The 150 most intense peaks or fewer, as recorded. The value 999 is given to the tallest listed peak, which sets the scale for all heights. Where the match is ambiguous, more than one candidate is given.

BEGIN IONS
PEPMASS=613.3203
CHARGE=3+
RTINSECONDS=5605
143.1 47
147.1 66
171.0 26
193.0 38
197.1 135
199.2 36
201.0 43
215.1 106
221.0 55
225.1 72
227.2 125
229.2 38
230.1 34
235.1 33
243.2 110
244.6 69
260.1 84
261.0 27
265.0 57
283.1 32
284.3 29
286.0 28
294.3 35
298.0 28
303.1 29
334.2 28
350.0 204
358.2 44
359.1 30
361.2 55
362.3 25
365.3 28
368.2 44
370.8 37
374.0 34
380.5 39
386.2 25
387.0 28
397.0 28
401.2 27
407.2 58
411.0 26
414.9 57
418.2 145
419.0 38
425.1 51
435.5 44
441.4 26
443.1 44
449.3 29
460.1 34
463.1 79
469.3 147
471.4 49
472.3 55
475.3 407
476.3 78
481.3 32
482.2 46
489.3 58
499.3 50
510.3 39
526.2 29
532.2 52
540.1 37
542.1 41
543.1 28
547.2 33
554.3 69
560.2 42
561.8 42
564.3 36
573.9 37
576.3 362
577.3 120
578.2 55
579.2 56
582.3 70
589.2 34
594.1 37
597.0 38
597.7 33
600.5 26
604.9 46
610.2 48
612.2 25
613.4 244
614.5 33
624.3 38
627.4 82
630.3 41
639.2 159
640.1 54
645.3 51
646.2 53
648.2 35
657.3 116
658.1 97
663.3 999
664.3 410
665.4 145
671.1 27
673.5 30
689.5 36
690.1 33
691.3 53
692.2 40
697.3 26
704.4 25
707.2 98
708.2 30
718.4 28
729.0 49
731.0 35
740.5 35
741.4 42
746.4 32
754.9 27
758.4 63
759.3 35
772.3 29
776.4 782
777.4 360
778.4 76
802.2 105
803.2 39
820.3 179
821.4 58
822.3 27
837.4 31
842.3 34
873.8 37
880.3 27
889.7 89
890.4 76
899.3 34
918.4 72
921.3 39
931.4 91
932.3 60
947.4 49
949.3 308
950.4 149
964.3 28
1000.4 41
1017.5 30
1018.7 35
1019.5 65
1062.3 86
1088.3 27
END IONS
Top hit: ELEDLGYEIISTGGTLK
Confidence: confident
Formula: C81H132N18O30 | Monoisotopic mass: 1836.9357 Da | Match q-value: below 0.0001 | Organism: Filifactor alocis
Matched peaks:
- y1, 147.1
- y2, 260.1
- y3, 361.2
- y4, 418.2
- y6, 576.3
- y7, 663.3
- y8, 776.4
- b6, 657.3
- b7, 820.3
- b8, 949.3
- b9, 1062.3
- b6-H2O, 639.2
- b8-H2O, 931.4
- a2, 215.1
- b2 or y2-NH3, 243.2
- y5 or b8^2+, 475.3
- y4 13C, 419.0
- y6 13C, 577.3
- b6-H2O 13C, 640.1
- y7 13C, 664.3
- y8 13C, 777.4
- b7 13C, 821.4
- b8-H2O 13C, 932.3
- b8 13C, 950.4

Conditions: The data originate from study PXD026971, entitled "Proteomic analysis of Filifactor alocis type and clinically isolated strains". The biological source of the sample is Filifactor alocis. Conditions of this sample: material: cells; medium: fastidious anaerobe agar; time: 3 days; extract: tryptic digest (PreOmics iST). The digest was prepared with trypsin. The mass spectrometer used was Orbitrap Fusion, with HCD as the fragmentation method. Fragments were measured at unit resolution, so match them within 0.5 m/z.